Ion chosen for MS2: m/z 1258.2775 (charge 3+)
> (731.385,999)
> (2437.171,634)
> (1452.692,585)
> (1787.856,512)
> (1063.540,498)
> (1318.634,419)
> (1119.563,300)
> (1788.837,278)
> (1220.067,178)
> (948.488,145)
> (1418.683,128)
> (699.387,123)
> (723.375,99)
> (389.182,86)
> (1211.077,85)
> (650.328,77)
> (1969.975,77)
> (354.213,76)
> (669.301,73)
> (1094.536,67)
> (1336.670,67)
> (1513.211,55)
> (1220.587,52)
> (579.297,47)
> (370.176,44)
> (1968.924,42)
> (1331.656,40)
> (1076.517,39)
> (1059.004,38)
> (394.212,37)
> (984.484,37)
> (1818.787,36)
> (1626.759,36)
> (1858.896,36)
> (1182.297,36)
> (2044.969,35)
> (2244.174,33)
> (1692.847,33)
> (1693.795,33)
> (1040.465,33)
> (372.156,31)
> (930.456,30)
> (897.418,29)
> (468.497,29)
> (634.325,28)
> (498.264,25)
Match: QPYPQKPGSQPQPPAQGQAPGSQGGGQPYQPPQAYR (prob. 0.90)
Modifications: none
Chemical formula: C166H246N50O52
Calculated monoisotopic mass: 3771.8142 Da
Precursor error: -0.9 ppm
Backbone bonds with an ion: 9 of 35
Protein: DUF3566 domain-containing protein (SRIMR7_19755, A0ABY3Z2A9)
Position in protein: 55-90
Protein's organism: Streptomyces rimosus
What each peak is:
> (731.385,999) (y6)
> (2437.171,634) (y24)
> (1452.692,585) (unassigned)
> (1787.856,512) (y17)
> (1063.540,498) (unassigned)
> (1318.634,419) (unassigned)
> (1119.563,300) (y9)
> (1788.837,278) (unassigned)
> (1220.067,178) (unassigned)
> (948.488,145) (unassigned)
> (1418.683,128) (y13)
> (699.387,123) (unassigned)
> (723.375,99) (unassigned)
> (389.182,86) (b3)
> (1211.077,85) (unassigned)
> (650.328,77) (unassigned)
> (1969.975,77) (unassigned)
> (354.213,76) (int(PQK))
> (669.301,73) (unassigned)
> (1094.536,67) (b10-NH3)
> (1336.670,67) (b12)
> (1513.211,55) (b30-NH3++)
> (1220.587,52) (unassigned)
> (579.297,47) (unassigned)
> (370.176,44) (int(PGSQ))
> (1968.924,42) (unassigned)
> (1331.656,40) (y26++)
> (1076.517,39) (unassigned)
> (1059.004,38) (unassigned)
> (394.212,37) (int(QPPA))
> (984.484,37) (b19-H2O++)
> (1818.787,36) (unassigned)
> (1626.759,36) (unassigned)
> (1858.896,36) (y18)
> (1182.297,36) (unassigned)
> (2044.969,35) (unassigned)
> (2244.174,33) (unassigned)
> (1692.847,33) (y33++)
> (1693.795,33) (unassigned)
> (1040.465,33) (unassigned)
> (372.156,31) (b3-NH3)
> (930.456,30) (unassigned)
> (897.418,29) (unassigned)
> (468.497,29) (unassigned)
> (634.325,28) (y5)
> (498.264,25) (unassigned)

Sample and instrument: Derived from Streptomyces rimosus subsp. rimosus. Recorded for this sample: material: cells. Enzyme used for proteolysis: trypsin. The experiment used Q Exactive HF as its mass spectrometer. Processing: isotope clusters collapsed and converted to charge 1; other peaks left as measured.